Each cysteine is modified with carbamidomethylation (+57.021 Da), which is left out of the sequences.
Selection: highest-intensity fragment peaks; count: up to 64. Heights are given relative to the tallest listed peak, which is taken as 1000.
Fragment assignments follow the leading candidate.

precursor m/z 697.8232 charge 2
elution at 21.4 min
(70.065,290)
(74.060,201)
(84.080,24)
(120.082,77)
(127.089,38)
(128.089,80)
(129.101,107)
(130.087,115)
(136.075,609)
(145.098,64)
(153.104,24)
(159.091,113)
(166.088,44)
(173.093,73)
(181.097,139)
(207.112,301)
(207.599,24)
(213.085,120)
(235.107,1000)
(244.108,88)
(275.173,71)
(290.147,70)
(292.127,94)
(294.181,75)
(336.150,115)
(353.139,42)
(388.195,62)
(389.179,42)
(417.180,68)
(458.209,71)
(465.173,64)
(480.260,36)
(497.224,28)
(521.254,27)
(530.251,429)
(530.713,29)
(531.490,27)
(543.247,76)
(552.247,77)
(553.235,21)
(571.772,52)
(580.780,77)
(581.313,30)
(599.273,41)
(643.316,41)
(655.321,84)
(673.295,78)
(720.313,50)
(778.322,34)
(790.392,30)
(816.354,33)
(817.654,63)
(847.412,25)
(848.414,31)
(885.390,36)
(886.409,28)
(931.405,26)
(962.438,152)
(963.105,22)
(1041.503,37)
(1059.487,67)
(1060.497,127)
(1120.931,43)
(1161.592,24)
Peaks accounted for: 294.181 is y_2 +FK; 480.260 is y_3 +W; 790.392 is y_5 +FY; 847.412 is y_6 +G; 962.438 is y_7 +N[Deamidated]; 1059.487 is y_8 +P; 530.251 is y_8++; 235.107 is b_2 +YA; 129.101 is y_1-H2O; 130.087 is y_1-NH3; 571.772 is y_9-H2O++; 207.112 is a_2; 145.098 is AT-CO internal; 173.093 is AT internal; 213.085 is PN[Deamidated] internal; 70.065 is immonium P; 74.060 is immonium T; 84.080 is immonium K-NH3; 120.082 is immonium F; 136.075 is immonium Y; 159.091 is immonium W
Candidate: YATPN[Deamidated]GFYWFK
Assignment confidence: 99%
Modifications: deamidation on N5
Elemental formula: C71H87N13O17
Calculated monoisotopic mass: 1393.6343 Da
Precursor error: -1.7 ppm
Backbone bonds with an ion: 7 of 10
Protein: PKD domain protein (SapgrDRAFT_3463, J1I8C9)
Observed mass: 1393.632 Da

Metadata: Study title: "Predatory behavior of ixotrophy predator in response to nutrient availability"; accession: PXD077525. Origin (species): Saprospira sp. CCB-QB6. Experimental condition: strain: CCB-QB6; material: culture supernatant (secreted proteins); medium: low-nutrient; time: 9 h. Enzyme used for proteolysis: trypsin. Spectra from 6550 iFunnel Q-TOF LC/MS, fragmentation method CID.